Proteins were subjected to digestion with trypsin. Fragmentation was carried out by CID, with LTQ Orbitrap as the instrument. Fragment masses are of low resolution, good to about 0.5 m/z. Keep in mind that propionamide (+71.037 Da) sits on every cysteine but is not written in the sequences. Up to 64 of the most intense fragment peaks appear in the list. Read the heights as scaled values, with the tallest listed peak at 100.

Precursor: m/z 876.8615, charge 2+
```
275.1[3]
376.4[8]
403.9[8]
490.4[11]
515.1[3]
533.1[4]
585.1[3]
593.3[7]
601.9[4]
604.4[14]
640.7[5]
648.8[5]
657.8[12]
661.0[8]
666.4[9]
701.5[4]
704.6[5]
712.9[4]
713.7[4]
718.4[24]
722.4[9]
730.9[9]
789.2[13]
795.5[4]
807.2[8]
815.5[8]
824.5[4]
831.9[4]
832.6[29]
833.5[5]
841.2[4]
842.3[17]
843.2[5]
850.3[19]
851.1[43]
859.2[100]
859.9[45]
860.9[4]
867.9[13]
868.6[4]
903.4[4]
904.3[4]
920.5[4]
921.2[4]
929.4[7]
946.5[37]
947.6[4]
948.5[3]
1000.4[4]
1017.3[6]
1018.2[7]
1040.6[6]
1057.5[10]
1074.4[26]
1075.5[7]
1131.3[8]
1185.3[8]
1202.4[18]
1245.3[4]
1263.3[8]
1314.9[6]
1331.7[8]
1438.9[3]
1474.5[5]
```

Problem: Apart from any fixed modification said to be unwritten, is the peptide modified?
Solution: Negative.

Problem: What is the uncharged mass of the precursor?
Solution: The expression (m/z − 1.00728) × 2 evaluates to 1751.708 Da.

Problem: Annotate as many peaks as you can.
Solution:
| m/z | ion |
|---|---|
| 376.4 | y_3+ |
| 490.4 | y_4+ |
| 604.4 | y_5+ |
| 718.4 | y_6+ |
| 832.6 | y_7+ |
| 946.5 | y_8+ |
| 1074.4 | y_9+ |
| 1202.4 | y_10+ |
| 601.9 | y_10++ |
| 1331.7 | y_11+ |
| 666.4 | y_11++ |
| 730.9 | y_12++ |
| 807.2 | b_6+ |
| 701.5 | y_6-NH3+ |
| 815.5 | y_7-NH3+ |
| 929.4 | y_8-NH3+ |
| 1057.5 | y_9-NH3+ |
| 275.1 | b_2-H2O+ |
| 533.1 | b_4-H2O+ |
| 789.2 | b_6-H2O+ |
| 903.4 | b_7-H2O+ |
| 904.3 | b_7-NH3+ |
| 1017.3 | b_8-H2O+ |
| 867.9 | parent-H2O++ |
| 833.5 | y_7+ M+1 |
| 947.6 | y_8+ M+1 |
| 1075.5 | y_9+ M+1 |

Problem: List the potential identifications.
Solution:
  EYEEQQNNNNNNSR (0.99)

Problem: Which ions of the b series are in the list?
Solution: b6.

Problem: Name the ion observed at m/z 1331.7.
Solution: The ion y_11+ accounts for m/z 1331.7: the last 11 residues (EQQNNNNNNSR), charge 1+.